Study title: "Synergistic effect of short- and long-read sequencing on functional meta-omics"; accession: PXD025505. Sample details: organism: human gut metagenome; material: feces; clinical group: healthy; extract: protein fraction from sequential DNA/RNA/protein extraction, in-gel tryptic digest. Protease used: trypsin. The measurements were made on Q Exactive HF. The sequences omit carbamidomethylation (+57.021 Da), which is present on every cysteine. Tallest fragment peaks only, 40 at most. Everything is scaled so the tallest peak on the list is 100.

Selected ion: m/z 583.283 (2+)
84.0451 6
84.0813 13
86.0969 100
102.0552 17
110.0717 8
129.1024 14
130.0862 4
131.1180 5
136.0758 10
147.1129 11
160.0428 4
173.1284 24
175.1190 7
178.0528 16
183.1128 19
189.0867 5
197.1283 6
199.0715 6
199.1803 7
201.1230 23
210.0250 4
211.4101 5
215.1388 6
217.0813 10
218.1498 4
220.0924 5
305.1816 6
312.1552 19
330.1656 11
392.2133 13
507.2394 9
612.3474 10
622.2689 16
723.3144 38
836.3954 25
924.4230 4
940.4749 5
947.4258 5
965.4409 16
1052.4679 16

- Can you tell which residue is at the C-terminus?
  Lysine, symbol K.

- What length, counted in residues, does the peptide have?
  11 residues in total.

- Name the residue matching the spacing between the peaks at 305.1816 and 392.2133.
  Gap 87.0317: serine (S), residue mass 87.0320.

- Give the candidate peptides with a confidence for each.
  LSELTDDSSAK (prob. 99%)

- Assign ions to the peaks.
  86.0969 [imm(L/I)], 723.3144 [y7], 836.3954 [y8], 173.1284 [a2], 201.1230 [b2], 183.1128 [b2-H2O], 312.1552 [b3-H2O], 102.0552 [imm(E)], 1052.4679 [y10], 965.4409 [y9], 622.2689 [y6], 129.1024 [y1-H2O], 84.0813 [imm(K-NH3)], 392.2133 [y4], 147.1129 [y1], 330.1656 [b3], 217.0813 [internal-SE], 507.2394 [y5], 215.1388 [internal-LT], 199.0715 [internal-SE-H2O], 197.1283 [internal-LT-H2O], 305.1816 [y3], 84.0451 [imm(E-H2O)], 189.0867 [internal-SE-CO], 947.4258 [y9-H2O], 218.1498 [y2], 130.0862 [y1-NH3]